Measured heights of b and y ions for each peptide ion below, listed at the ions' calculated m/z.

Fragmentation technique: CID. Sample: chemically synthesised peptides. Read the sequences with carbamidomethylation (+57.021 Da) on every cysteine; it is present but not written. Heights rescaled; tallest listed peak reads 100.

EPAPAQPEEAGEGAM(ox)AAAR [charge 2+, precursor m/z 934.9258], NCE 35
298.140(1) = b3
317.193(1) = y3
388.230(4) = y4
395.193(1) = b4
425.198(1) = y9^2
466.230(1) = b5
525.238(1) = y11^2
535.266(4) = y5
594.288(4) = b6
606.303(2) = y6
638.285(2) = y13^2
663.324(11) = y7
691.341(1) = b7
702.315(3) = y14^2
786.360(45) = y16^2
792.367(3) = y8
820.384(1) = b8
821.878(12) = y17^2
849.388(17) = y9
870.404(4) = y18^2
920.425(11) = y10
949.426(1) = b9
1020.463(1) = b10
1049.468(8) = y11
1077.485(1) = b11
1178.511(2) = y12
1206.527(1) = b12
1263.549(1) = b13
1275.563(100) = y13
1334.586(1) = b14
1403.622(7) = y14
1474.659(1) = y15
1481.621(1) = b15
1552.658(1) = b16
1571.712(2) = y16
1623.696(1) = b17
1642.749(1) = y17
1694.733(1) = b18
1739.802(1) = y18

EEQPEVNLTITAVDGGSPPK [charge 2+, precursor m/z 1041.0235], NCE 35
341.218(16) = y3
387.151(3) = b3
428.250(4) = y4
464.740(1) = y10^2
484.204(1) = b4
485.272(1) = y5
521.282(1) = y11^2
542.293(14) = y6
613.246(1) = b5
628.348(1) = y13^2
657.320(28) = y7
685.370(1) = y14^2
712.315(15) = b6
756.389(20) = y8
799.425(1) = y16^2
826.358(5) = b7
827.426(30) = y9
847.952(87) = y17^2
911.981(24) = y18^2
928.473(100) = y10
939.442(16) = b8
976.502(3) = y19^2
1142.605(68) = y12
1153.573(22) = b10
1254.621(8) = b11
1255.689(25) = y13
1325.658(6) = b12
1369.732(86) = y14
1424.727(10) = b13
1468.801(15) = y15
1539.754(6) = b14
1596.775(1) = b15
1597.843(3) = y16
1653.797(3) = b16
1694.896(59) = y17
1740.829(17) = b17

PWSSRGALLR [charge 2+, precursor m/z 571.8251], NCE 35
175.119(30) = y1
265.176(1) = y5^2
284.139(32) = b2
288.203(7) = y2
307.656(1) = b5^2
336.167(1) = b6^2
343.227(3) = y6^2
371.171(10) = b3
371.685(10) = b7^2
386.743(7) = y7^2
401.287(7) = y3
428.227(12) = b8^2
430.259(15) = y8^2
458.203(5) = b4
472.324(8) = y4
484.769(10) = b9^2
523.299(20) = y9^2
529.346(57) = y5
614.305(19) = b5
671.326(4) = b6
685.447(6) = y6
742.363(9) = b7
772.479(3) = y7
855.447(32) = b8
859.511(7) = y8
968.531(100) = b9
1045.590(2) = y9

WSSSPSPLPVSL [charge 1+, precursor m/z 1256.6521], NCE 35
361.151(1) = b3
415.255(36) = y4
448.183(1) = b4
528.339(1) = y5
545.235(1) = b5
625.392(52) = y6
632.267(4) = b6
712.424(9) = y7
729.320(5) = b7
809.477(100) = y8
842.404(44) = b8
896.509(35) = y9
939.457(4) = b9
983.541(18) = y10
1038.526(64) = b10
1070.573(4) = y11
1125.557(31) = b11

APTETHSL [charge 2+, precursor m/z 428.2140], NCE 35
132.102(1) = y1
169.097(13) = b2
219.134(6) = y2
229.124(1) = y4^2
270.145(4) = b3
293.645(1) = y5^2
319.151(2) = b6^2
344.169(17) = y6^2
356.193(2) = y3
362.667(15) = b7^2
392.695(100) = y7^2
399.187(4) = b4
457.241(11) = y4
500.235(1) = b5
586.283(8) = y5
637.294(9) = b6
687.331(36) = y6
724.326(1) = b7
784.384(2) = y7

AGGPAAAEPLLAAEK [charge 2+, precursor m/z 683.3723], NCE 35
276.155(1) = y2
283.140(4) = b4
347.193(6) = y3
354.177(12) = b5
371.229(1) = y7^2
418.230(9) = y4
425.214(41) = b6
471.269(1) = y9^2
496.251(16) = b7
531.314(3) = y5
542.306(1) = y11^2
590.832(31) = y12^2
625.294(19) = b8
644.398(1) = y6
647.854(1) = y14^2
722.347(1) = b9
741.451(43) = y7
835.431(2) = b10
870.493(43) = y8
941.530(100) = y9
948.515(7) = b11
1012.567(23) = y10
1019.552(6) = b12
1083.604(3) = y11
1090.589(3) = b13
1180.657(1) = y12
1219.632(2) = b14
1237.679(1) = y13
1294.700(1) = y14

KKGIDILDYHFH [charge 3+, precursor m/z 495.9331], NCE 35
152.076(1) = y2^2
156.077(7) = y1
214.155(1) = b4^2
220.606(4) = y3^2
257.197(5) = b2
271.668(2) = b5^2
302.137(38) = y4^2
303.145(13) = y2
314.219(8) = b3
328.211(11) = b6^2
359.651(14) = y5^2
384.753(21) = b7^2
416.193(36) = y6^2
427.303(5) = b4
440.204(15) = y3
442.266(24) = b8^2
472.735(31) = y7^2
523.798(9) = b9^2
530.248(5) = y8^2
542.330(30) = b5
586.790(1) = y9^2
592.327(14) = b10^2
603.267(32) = y4
615.301(17) = y10^2
655.414(38) = b6
665.861(25) = b11^2
679.349(100) = y11^2
718.294(83) = y5
768.498(6) = b7
831.378(17) = y6
883.525(12) = b8
944.462(3) = y7
1046.588(1) = b9
1059.489(1) = y8
1172.573(1) = y9
1183.647(1) = b10
1229.595(1) = y10

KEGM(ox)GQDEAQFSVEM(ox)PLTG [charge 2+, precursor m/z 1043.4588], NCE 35
315.166(1) = b3
387.224(35) = y4
462.202(2) = b4
519.223(2) = b5
534.259(15) = y5
619.261(2) = b11^2
647.282(6) = b6
662.777(2) = b12^2
663.302(10) = y6
712.312(2) = b13^2
762.309(19) = b7
762.370(19) = y7
849.402(21) = y8
850.351(21) = b15^2
891.351(22) = b8
898.877(8) = b16^2
955.419(47) = b17^2
962.388(28) = b9
996.471(69) = y9
1005.943(65) = b18^2
1090.447(39) = b10
1124.529(12) = y10
1195.566(8) = y11
1237.515(63) = b11
1324.547(26) = b12
1324.609(26) = y12
1423.616(56) = b13
1439.636(3) = y13
1552.658(40) = b14
1567.694(1) = y14
1624.716(3) = y15
1699.694(100) = b15
1771.751(1) = y16
1828.773(2) = y17
1909.831(1) = b17
1957.815(1) = y18

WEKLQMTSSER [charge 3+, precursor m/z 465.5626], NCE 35
175.119(8) = y1
196.100(1) = y3^2
222.616(3) = b3^2
239.616(6) = y4^2
279.158(1) = b4^2
290.140(10) = y5^2
304.162(5) = y2
316.129(18) = b2
343.187(6) = b5^2
355.661(7) = y6^2
391.194(27) = y3
408.707(23) = b6^2
444.224(25) = b3
476.232(23) = y8^2
478.226(92) = y4
502.747(4) = b8^2
540.279(65) = y9^2
546.263(4) = b9^2
557.308(8) = b4
579.273(74) = y5
604.801(100) = y10^2
685.367(12) = b5
710.314(37) = y6
816.407(7) = b6
838.372(1) = y7
917.455(1) = b7
951.456(2) = y8

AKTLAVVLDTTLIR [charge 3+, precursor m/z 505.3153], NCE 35
175.119(11) = y1
200.139(9) = b2
201.147(2) = y3^2
243.158(1) = b5^2
251.671(2) = y4^2
288.203(46) = y2
301.187(1) = b3
302.195(6) = y5^2
342.226(48) = b7^2
359.708(7) = y6^2
398.768(75) = b8^2
401.287(45) = y3
414.271(11) = b4
416.250(35) = y7^2
456.282(24) = b9^2
465.785(53) = y8^2
485.308(23) = b5
506.806(1) = b10^2
515.319(4) = y9^2
550.837(3) = y10^2
557.329(25) = b11^2
584.377(77) = b6
603.382(37) = y5
607.379(1) = y11^2
613.871(62) = b12^2
657.903(2) = y12^2
670.413(31) = b13^2
683.445(100) = b7
718.409(91) = y6
796.529(14) = b8
831.493(25) = y7
911.556(5) = b9
930.562(2) = y8
1012.604(2) = b10
1029.630(1) = y9
1100.667(1) = y10
1113.651(1) = b11
1213.751(1) = y11
1226.735(1) = b12

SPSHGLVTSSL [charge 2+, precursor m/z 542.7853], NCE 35
185.092(1) = b2
219.134(57) = y2
272.124(1) = b3
306.166(18) = y3
390.206(11) = b8^2
407.214(38) = y4
407.227(38) = y8^2
409.183(6) = b4
433.722(8) = b9^2
450.743(21) = y9^2
466.204(2) = b5
477.238(79) = b10^2
499.269(3) = y10^2
506.282(23) = y5
579.289(26) = b6
619.366(1) = y6
676.388(3) = y7
678.357(100) = b7
779.405(43) = b8
813.446(1) = y8
866.437(63) = b9
900.479(1) = y9
953.469(31) = b10
997.531(1) = y10

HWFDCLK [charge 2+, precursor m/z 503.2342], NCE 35
147.113(1) = y1
260.197(3) = y2
268.131(1) = y4^2
293.624(1) = b4^2
324.146(65) = b2
373.639(1) = b5^2
420.228(31) = y3
430.181(1) = b6^2
434.705(2) = y6^2
471.214(5) = b3
535.254(16) = y4
586.241(22) = b4
682.323(100) = y5
746.271(7) = b5
859.356(12) = b6
868.402(60) = y6

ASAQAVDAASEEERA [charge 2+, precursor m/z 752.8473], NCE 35
230.114(1) = b3
246.156(4) = y2
358.172(6) = b4
375.199(8) = y3
396.180(1) = y7^2
429.209(12) = b5
489.212(1) = y9^2
504.241(21) = y4
528.278(25) = b6
574.265(1) = y11^2
633.284(21) = y5
638.294(12) = y12^2
643.305(13) = b7
673.813(15) = y13^2
708.323(36) = b14^2
714.342(17) = b8
717.329(5) = y14^2
720.316(78) = y6
785.379(29) = b9
791.353(45) = y7
862.390(31) = y8
872.411(9) = b10
977.417(100) = y9
1001.453(8) = b11
1076.485(44) = y10
1130.496(8) = b12
1147.523(25) = y11
1259.539(8) = b13
1275.581(2) = y12
1346.618(1) = y13